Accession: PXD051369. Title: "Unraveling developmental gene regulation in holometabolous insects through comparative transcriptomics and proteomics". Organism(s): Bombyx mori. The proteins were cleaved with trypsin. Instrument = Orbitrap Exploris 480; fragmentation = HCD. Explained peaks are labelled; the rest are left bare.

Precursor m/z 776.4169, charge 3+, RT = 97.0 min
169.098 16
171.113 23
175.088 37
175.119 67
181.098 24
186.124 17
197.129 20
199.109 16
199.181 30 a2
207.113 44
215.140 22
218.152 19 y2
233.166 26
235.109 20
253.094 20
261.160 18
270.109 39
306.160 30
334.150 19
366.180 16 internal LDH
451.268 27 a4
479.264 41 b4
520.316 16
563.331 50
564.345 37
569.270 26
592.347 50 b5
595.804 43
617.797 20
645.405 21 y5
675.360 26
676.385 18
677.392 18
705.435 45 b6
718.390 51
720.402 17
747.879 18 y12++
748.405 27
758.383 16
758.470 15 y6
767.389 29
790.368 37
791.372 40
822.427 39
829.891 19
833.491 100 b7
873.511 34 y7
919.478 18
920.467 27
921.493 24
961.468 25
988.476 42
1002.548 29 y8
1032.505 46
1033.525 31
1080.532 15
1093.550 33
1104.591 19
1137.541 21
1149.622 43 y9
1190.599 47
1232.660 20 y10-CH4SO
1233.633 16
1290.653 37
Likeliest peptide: LLDHILQPTM[Oxidation]FEDIK[Carbamidomethyl]EIAK - 0.60; or LLDHILQPTM[Oxidation]FEDIKE[Carbamidomethyl]IAK - 0.05
Precursor neutral mass: 2326.229 Da